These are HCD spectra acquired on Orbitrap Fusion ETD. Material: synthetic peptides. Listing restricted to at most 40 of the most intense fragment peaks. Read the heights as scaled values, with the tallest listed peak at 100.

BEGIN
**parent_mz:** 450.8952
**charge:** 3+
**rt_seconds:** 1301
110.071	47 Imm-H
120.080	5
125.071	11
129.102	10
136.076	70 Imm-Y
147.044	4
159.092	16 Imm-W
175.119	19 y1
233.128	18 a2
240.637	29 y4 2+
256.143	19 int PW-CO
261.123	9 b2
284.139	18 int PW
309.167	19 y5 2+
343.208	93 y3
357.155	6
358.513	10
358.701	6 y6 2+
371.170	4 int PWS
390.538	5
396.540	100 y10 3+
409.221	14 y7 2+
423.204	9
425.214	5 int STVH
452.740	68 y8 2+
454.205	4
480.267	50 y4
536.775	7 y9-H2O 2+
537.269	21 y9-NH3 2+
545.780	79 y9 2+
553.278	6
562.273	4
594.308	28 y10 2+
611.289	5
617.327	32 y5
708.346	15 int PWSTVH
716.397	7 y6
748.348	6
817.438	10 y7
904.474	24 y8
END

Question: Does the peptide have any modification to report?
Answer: No modification to report.

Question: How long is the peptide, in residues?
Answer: Residue count: 11.

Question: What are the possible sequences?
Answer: YPWSTVHHPAR [near certain, 99%]